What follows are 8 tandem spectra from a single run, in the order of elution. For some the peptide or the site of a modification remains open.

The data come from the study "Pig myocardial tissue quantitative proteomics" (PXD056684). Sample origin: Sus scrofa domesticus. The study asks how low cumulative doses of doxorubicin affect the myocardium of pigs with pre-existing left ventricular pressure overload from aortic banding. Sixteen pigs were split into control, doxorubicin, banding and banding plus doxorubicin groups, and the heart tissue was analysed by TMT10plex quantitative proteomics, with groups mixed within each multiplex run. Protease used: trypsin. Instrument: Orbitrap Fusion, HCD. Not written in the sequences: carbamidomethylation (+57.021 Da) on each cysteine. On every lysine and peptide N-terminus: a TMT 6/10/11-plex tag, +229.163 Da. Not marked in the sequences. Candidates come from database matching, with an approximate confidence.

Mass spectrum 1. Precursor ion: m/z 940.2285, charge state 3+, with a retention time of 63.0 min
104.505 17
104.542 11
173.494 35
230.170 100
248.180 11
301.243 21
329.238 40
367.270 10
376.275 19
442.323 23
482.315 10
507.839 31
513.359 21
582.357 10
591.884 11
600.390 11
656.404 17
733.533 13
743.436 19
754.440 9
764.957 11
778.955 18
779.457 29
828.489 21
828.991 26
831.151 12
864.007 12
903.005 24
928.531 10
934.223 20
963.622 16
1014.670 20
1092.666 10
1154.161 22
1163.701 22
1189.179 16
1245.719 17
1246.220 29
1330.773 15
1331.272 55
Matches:
- VLASGKPAESSAVAETEKK (0.99)
Source protein: NADH dehydrogenase [ubiquinone] 1 alpha subcomplex subunit 7 (NDUFA7, A0A8W4F7N8)
Protein's organism: Sus scrofa
Labelled peaks: {"y1 +K": 376.275, "y2 +K": 733.533, "y2++": 367.270, "y4 +TE": 963.622, "y4++": 482.315, "y5 +E": 1092.666, "y6 +A": 1163.701, "y6++": 582.357, "y10++": 754.440, "y13++ +PAE": 903.005, "y17++": 1189.179, "y18++ +L": 1245.719, "b1 +V": 329.238, "b2 +L": 442.323, "b3 +A": 513.359, "b4 +S": 600.390, "b6 +GK": 1014.670, "b6++": 507.839, "b8++ +PA": 591.884, "b9++ +E": 656.404, "b11++ +SS": 743.436, "b12++ +A": 778.955, "b13++ +V": 828.489, "b14++ +A": 864.007, "b15++ +E": 928.531, "a1": 301.243, "precursor-H2O+++": 934.223, "tag ion": 230.170, "b12++ iso1": 779.457, "b13++ iso1": 828.991, "y18++ iso1": 1246.220}

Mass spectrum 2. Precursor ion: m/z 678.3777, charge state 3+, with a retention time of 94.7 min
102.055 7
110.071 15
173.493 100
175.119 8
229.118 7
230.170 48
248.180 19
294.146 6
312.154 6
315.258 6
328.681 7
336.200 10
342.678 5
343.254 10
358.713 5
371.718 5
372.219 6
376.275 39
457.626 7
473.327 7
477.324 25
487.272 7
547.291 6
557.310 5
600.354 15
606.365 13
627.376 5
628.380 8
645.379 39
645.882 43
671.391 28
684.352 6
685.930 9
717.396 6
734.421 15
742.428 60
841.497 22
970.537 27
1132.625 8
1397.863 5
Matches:
- EQLAAVEVTEQETK (0.99)
Labelled peaks: {"y1 +K": 376.275, "y2 +T": 477.324, "y3 +E": 606.365, "y4 +Q": 734.421, "b2 +EQ": 487.272, "b3 +L": 600.354, "b4 +A": 671.391, "b5 +A": 742.428, "b6 +V": 841.497, "b7 +E": 970.537, "y4-H2O++": 358.713, "imm. E": 102.055, "tag ion": 230.170}

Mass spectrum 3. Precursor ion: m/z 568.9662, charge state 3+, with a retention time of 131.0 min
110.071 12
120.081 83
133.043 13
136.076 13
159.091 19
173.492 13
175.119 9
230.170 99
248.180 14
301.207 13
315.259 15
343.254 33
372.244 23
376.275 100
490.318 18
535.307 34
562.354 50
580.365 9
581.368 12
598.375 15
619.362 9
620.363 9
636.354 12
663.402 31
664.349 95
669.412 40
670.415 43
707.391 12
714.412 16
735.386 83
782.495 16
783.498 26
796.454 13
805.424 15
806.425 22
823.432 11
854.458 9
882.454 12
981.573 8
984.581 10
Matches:
- AAYEAFCTWK (0.99)
Labelled peaks: {"y1 +K": 376.275, "y2 +W": 562.354, "y3 +T": 663.402, "y4 +C": 823.432, "b1 +A": 301.207, "b2 +A": 372.244, "b3 +Y": 535.307, "b4 +E": 664.349, "b5 +A": 735.386, "b6 +F": 882.454, "y4-H2O": 805.424, "a4": 636.354, "a5": 707.391, "a6": 854.458, "imm. F": 120.081, "imm. C(cam)": 133.043, "imm. Y": 136.076, "imm. W": 159.091, "tag ion": 230.170}

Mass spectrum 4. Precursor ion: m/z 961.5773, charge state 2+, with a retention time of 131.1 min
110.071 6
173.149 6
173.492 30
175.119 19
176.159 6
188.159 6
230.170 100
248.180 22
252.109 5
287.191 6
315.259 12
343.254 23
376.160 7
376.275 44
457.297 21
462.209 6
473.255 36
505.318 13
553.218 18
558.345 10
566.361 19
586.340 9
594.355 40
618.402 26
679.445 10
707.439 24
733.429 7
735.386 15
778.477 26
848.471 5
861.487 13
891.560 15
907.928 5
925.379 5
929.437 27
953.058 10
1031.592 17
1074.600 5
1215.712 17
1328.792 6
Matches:
- LNHIAIAVQDLEK (0.99)
Labelled peaks: {"y1 +K": 376.275, "y2 +E": 505.318, "y3 +L": 618.402, "y4 +D": 733.429, "y5 +Q": 861.487, "y7 +AV": 1031.592, "y9 +AI": 1215.712, "y10 +I": 1328.792, "b1 +L": 343.254, "b2 +N": 457.297, "b3 +H": 594.355, "b4 +I": 707.439, "b5 +A": 778.477, "b6 +I": 891.560, "a1": 315.259, "a3": 566.361, "a4": 679.445, "precursor-NH3++": 953.058, "int NH": 252.109, "imm. H": 110.071, "tag ion": 230.170}

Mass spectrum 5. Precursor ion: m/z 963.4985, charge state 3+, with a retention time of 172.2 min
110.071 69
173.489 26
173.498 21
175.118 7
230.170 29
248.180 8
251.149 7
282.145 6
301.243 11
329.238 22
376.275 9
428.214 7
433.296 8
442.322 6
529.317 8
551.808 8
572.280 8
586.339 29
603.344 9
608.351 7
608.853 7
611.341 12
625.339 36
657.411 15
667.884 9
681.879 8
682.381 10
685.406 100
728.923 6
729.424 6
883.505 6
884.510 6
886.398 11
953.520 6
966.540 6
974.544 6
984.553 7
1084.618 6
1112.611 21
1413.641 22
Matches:
- VAEGVPTTQHLLPGLMEGQEYSFR (0.99)
Labelled peaks: {"y1 +R": 175.118, "y4 +YSF": 572.280, "y7 +GQE": 886.398, "y12": 1413.641, "b1 +V": 329.238, "b3 +AE": 529.317, "b4 +G": 586.339, "b5 +V": 685.406, "b7 +PT": 883.505, "b8 +T": 984.553, "b9 +Q": 1112.611, "b10++ +H": 625.339, "b11++ +L": 681.879, "b8-H2O": 966.540, "b12-H2O++": 729.424, "a1": 301.243, "a5": 657.411, "a9": 1084.618, "int HL": 251.149, "int PTTQ": 428.214, "imm. H": 110.071, "tag ion": 230.170, "b11++ iso1": 682.381, "b7 iso1": 884.510}

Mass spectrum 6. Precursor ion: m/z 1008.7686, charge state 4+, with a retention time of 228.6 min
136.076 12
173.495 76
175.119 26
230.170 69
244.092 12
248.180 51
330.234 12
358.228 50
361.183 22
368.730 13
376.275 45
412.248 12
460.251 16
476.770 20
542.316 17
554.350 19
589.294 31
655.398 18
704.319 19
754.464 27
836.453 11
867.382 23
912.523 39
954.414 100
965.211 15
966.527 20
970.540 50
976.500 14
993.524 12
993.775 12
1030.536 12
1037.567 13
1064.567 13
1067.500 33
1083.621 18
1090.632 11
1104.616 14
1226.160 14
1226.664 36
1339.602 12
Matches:
- QPVTVSELVDSGILRPSTVNELESGQISYDEVGER (0.99)
Labelled peaks: {"y1 +R": 175.119, "y3 +GE": 361.183, "y4 +V": 460.251, "y5 +E": 589.294, "y6 +D": 704.319, "y7 +Y": 867.382, "y8 +S": 954.414, "y9 +I": 1067.500, "y12 +SGQ": 1339.602, "b1 +Q": 358.228, "b3 +PV": 554.350, "b4 +T": 655.398, "b5 +V": 754.464, "b7 +SE": 970.540, "b8 +L": 1083.621, "b15++": 912.523, "b19++": 1104.616, "b21++ +NE": 1226.160, "a1": 330.234, "int NE": 244.092, "imm. Y": 136.076, "tag ion": 230.170, "b21++ iso1": 1226.664}

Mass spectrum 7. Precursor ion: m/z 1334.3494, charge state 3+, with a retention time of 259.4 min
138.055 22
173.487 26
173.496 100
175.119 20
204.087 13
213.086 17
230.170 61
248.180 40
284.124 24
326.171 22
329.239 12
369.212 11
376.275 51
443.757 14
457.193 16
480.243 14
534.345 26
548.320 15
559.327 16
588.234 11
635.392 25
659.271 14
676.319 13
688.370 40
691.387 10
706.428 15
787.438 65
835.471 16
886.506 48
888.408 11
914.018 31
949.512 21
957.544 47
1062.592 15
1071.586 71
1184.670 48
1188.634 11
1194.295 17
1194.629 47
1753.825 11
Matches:
- VTEEVVANIPEGLTPDLVQEACESELNEATGTK (0.90)
Source protein: Reticulon (RTN4, A0A8D1UIZ3)
Protein's organism: Sus scrofa
Labelled peaks: {"y1 +K": 376.275, "y3 +GT": 534.345, "y4 +T": 635.392, "y5 +A": 706.428, "y6 +E": 835.471, "y7 +N": 949.512, "y8 +L": 1062.592, "b1 +V": 329.239, "b3 +TE": 559.327, "b4 +E": 688.370, "b5 +V": 787.438, "b6 +V": 886.506, "b7 +A": 957.544, "b8 +N": 1071.586, "b9 +I": 1184.670, "int PD": 213.086, "int PEG": 284.124, "int PDL": 326.171, "int GLTP": 369.212, "tag ion": 230.170}

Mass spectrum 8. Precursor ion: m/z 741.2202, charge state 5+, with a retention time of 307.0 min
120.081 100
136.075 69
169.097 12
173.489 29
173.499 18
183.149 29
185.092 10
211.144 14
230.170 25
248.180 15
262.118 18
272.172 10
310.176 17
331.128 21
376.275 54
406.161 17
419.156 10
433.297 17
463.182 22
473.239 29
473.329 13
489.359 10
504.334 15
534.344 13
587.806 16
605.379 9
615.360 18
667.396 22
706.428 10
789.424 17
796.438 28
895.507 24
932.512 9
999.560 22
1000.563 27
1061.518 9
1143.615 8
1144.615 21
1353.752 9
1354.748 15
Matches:
- FQVNNDNLLLLQQISLPAVPGEYSITATGK (0.60)
Labelled peaks: {"y1 +K": 376.275, "y2 +G": 433.297, "y3 +T": 534.344, "y4 +A": 605.379, "y5 +T": 706.428, "b7": 1061.518, "imm. F": 120.081, "imm. Y": 136.075, "tag ion": 230.170}